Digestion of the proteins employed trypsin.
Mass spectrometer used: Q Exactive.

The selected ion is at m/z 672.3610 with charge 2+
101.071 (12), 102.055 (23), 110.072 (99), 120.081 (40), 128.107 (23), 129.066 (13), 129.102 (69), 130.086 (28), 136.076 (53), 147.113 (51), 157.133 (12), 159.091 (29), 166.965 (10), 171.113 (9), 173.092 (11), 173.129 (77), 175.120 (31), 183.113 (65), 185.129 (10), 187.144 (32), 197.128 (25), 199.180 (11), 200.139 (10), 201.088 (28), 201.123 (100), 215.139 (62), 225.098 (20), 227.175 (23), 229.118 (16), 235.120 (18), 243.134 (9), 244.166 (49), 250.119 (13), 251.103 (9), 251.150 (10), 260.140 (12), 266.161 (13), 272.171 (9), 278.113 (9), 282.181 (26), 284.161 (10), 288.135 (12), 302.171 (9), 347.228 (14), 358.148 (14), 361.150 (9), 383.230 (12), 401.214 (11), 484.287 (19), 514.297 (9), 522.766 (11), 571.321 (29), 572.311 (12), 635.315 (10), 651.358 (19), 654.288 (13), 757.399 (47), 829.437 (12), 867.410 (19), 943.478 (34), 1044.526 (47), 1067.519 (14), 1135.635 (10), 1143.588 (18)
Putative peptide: VTVTWWSHSIK
Confidence: firm, 99%
PTMs: none; Molecular formula: C64H94N16O16; Monoisotopic mass: 1342.7034 Da; Precursor mass error: +3.0 ppm; Share of listed intensity explained: 53%; Neutral mass: 1342.707 Da
Fragment matches: 110.072 (immonium H) | 129.102 (y1-H2O) | 130.086 (y1-NH3) | 147.113 (y1) | 159.091 (immonium W) | 173.129 (a2) | 183.113 (b2-H2O) | 201.123 (b2) | 225.098 (internal SH) | 260.140 (internal TW-CO) | 282.181 (b3-H2O) | 284.161 (internal TVT-H2O) | 288.135 (internal TW) | 302.171 (internal TVT) | 347.228 (y3) | 383.230 (b4-H2O) | 484.287 (y4) | 522.766 (y8++) | 571.321 (y5) | 757.399 (y6) | 943.478 (y7) | 1044.526 (y8) | 1143.588 (y9)